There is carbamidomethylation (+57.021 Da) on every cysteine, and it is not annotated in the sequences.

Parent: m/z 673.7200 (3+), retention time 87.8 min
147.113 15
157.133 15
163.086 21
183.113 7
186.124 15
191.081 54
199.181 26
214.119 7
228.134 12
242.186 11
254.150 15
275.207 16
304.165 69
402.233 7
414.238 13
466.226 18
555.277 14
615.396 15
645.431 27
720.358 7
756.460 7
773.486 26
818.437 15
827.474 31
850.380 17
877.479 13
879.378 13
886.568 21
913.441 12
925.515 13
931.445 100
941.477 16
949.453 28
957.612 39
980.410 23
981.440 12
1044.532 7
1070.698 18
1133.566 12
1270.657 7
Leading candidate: LKDFGECVIALQASVIKK
P(correct): 90%
Runners-up: none in contention
Precursor error: +7.3 ppm
Share of listed intensity explained: 45%
Bonds covered: 9 of 17
Taxon: Homo sapiens
Neutral mass: 2018.138 Da
Residues whose order the peaks leave open: L1-K2, D3-C7, A13-I16
Fragment matches:
y1 +K 147.113
y2 +K 275.207
y6 645.431
y7 +Q 773.486
y8 +L 886.568
y9 +A 957.612
y10 +I 1070.698
b2 +LK 242.186
b7 850.380
b8 +V 949.453
b10 +IA 1133.566
y7-NH3 756.460
b8-H2O 931.445
b8-H2O++ 466.226
b9-H2O 1044.532

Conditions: Sample from Homo sapiens. Recorded for this sample: material: cultured cells; fraction: HILIC fraction 13. For digestion, trypsin was used. The experiment used HCD for fragmentation.